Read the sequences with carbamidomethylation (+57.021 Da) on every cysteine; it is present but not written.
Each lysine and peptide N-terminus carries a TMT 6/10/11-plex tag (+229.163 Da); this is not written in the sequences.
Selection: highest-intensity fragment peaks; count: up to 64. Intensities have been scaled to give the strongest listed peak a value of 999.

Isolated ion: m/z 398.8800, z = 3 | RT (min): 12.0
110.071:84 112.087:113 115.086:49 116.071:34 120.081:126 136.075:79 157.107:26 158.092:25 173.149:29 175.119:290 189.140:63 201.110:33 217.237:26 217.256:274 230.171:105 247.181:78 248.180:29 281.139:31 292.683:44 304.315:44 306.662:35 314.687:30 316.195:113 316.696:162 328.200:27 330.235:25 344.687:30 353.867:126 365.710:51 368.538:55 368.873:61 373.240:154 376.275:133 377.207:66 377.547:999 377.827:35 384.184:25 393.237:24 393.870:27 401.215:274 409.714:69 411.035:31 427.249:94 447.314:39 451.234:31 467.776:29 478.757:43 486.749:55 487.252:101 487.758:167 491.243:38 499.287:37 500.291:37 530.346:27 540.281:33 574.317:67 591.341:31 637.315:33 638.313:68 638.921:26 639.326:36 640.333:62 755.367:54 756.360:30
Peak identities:
175.119 y1 +R
401.215 y3 +PE
201.110 y3++
409.714 y6++ +NFR
377.207 b1 +M[Oxidation]
491.243 b2 +N
638.313 b3 +F
157.107 y1-H2O
158.092 y1-NH3
384.184 y3-NH3
540.281 y4-NH3
427.249 b2-CH4SO
574.317 b3-CH4SO
377.547 precursor-CH4SO+++
112.087 immonium R-NH3
120.081 immonium F
230.171 whole tag
Plausible peptides:
1. M[Oxidation]NFRPER (high)
Modifications: oxidation on M1
Elemental formula: C48[13C]4H84N15[15N]O14S
Intensity explained: 46%
Cleavages seen: 5 of 6
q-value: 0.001
Organism: Rattus norvegicus
Residues the ladder does not order: P5-E6

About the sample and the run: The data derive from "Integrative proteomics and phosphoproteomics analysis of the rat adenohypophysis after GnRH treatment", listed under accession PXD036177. The sample under study is from Rattus norvegicus. The sample: material: adenohypophysis; multiplexed conditions: negative control and GnRH (gonadorelin) treated. Digestion: trypsin. Instrument and fragmentation method: Q Exactive HF, HCD.